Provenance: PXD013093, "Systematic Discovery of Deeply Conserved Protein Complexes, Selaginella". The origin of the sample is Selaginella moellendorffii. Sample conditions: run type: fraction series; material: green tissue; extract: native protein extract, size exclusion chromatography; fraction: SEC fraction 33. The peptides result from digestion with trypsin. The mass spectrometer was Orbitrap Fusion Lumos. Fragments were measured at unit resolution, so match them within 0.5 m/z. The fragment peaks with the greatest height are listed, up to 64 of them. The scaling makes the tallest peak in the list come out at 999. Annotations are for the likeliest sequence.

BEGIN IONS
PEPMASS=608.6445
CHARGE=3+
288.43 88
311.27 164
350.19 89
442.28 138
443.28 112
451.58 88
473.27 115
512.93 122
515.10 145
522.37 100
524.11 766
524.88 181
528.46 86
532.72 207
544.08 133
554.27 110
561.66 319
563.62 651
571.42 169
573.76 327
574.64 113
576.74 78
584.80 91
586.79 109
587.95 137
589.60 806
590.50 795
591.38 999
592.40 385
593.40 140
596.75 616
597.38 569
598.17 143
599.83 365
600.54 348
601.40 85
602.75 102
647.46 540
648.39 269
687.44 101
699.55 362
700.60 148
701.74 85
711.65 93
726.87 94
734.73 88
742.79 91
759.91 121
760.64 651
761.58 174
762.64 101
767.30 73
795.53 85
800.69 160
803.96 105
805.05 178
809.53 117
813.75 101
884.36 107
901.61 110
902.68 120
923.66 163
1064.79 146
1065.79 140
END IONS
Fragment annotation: 288.43 = y2 | 451.58 = b8++ | 512.93 = y8++ | 524.11 = b9-H2O++ | 563.62 = y9++ | 589.60 = b10++ | 647.46 = y5 | 648.39 = y5 13C | 699.55 = b6 | 700.60 = b6 13C | 711.65 = b12++ | 760.64 = y6 | 761.58 = y6 13C | 800.69 = b7 | 901.61 = b8 | 923.66 = y7 | 1064.79 = b9
Potential peptides:
1. AQSWLLTTYLDEDLR [99%]
Elemental formula: C82H126N20O27
Calculated mass: 1822.9101 Da
Precursor mass error: +0.8 ppm
Bond coverage: 7 of 14
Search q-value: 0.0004
Measured neutral mass: 1822.912 Da
Order not fixed by the main ion series: A1-L6, D11-E12, L14-R15